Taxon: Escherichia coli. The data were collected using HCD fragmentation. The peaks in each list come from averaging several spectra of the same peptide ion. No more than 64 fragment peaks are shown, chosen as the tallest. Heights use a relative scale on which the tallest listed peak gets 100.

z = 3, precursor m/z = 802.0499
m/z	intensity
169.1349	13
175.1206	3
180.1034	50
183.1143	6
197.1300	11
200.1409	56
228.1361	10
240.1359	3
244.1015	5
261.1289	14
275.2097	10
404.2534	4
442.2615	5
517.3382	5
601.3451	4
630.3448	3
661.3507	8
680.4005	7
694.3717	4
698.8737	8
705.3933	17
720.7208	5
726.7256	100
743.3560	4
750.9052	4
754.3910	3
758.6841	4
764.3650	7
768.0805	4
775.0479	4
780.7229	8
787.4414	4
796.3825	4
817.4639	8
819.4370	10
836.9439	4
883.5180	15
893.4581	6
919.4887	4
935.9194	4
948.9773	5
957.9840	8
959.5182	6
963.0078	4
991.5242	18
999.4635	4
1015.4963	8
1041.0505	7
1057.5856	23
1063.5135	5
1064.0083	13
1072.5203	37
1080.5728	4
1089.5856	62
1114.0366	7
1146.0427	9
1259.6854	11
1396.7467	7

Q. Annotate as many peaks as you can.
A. 275.21 y2; 404.25 y3; 517.34 y4; 680.40 y5; 817.46 y6; 1259.69 y11; 630.34 y11^2; 1396.75 y12; 698.87 y12^2; 893.46 y15^2; 957.98 y16^2; 1015.50 y17^2; 1072.52 y18^2; 1146.04 y19^2; 764.37 y19^3; 261.13 b2; 754.39 y13-NH3^2; 948.98 y16-H2O^2; 1063.51 y18-H2O^2; 1064.01 y18-NH3^2; 1114.04 y19-CH4SO^2; 197.13 b2-CH4SO; 780.72 precursor-CH4SO^3; 796.38 precursor-NH3^3

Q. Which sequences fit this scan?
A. IM[Oxidation]NDENFQHGGTNIHYLEKK (99%)